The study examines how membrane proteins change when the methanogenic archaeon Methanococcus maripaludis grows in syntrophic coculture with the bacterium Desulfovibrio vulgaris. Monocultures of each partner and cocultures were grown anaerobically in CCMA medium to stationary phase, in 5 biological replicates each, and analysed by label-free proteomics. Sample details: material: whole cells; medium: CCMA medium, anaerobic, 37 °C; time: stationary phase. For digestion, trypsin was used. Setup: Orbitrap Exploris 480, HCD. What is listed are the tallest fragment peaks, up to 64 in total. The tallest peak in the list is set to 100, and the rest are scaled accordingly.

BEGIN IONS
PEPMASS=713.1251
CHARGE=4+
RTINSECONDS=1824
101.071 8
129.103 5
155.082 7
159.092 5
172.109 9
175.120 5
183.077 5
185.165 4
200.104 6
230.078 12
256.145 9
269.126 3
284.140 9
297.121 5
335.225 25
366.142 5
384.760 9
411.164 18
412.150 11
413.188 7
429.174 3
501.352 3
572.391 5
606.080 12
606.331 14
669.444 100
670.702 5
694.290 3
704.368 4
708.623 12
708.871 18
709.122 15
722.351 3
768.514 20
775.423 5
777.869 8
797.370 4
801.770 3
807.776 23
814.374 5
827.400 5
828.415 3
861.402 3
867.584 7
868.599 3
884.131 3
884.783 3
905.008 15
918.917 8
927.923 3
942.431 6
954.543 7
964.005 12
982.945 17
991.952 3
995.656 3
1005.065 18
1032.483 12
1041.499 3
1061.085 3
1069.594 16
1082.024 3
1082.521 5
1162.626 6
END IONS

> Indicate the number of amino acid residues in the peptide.
A total of 26 residues.

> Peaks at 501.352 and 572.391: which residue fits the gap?
Difference 71.039, in line with alanine (A) (residue mass 71.037).

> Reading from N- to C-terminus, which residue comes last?
It is arginine (R).

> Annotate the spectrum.
a1 at 101.071, W immonium at 159.092, a2 at 172.109, y1 at 175.120, b2-NH3 at 183.077, b2 at 200.104, internal GGD at 230.078, internal PW-CO at 256.145, internal PW at 284.140, b4-NH3 at 297.121, y6(2+) at 335.225, y7(2+) at 384.760, b5-H2O at 411.164, b5-NH3 at 412.150, internal PWE at 413.188, b5 at 429.174, y4 at 501.352, y5 at 572.391, y6 at 669.444, precursor-H2O(4+) at 708.623, precursor-NH3(4+) at 708.871, precursor-NH3(4+) 13C at 709.122, y7 at 768.514, y20(3+) at 775.423, b15-H2O(2+) at 797.370, y21(3+) at 807.776, b16-H2O(2+) at 861.402, y8 at 867.584, y24(3+) at 884.131, y16(2+) at 905.008, b17-H2O(2+) at 918.917, b17(2+) at 927.923, y17(2+) at 954.543, b18-H2O(2+) at 982.945, b18(2+) at 991.952, y18(2+) at 1005.065, b19-H2O(2+) at 1032.483, y19-NH3(2+) at 1061.085, y19(2+) at 1069.594, b20-H2O(2+) at 1082.024, b20-H2O(2+) 13C at 1082.521, y20(2+) at 1162.626

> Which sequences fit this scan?
QAGGDPWETVGDRLEQDQVVPAKVVR
Assignment confidence: high
Other possibilities: none close

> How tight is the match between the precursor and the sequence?
theoretical_mz=713.1190; error=+8.6 ppm.

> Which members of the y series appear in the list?
y1, y4, y5, y6, y7, y8, y16, y17, y18, y19, y20, y21 and y24.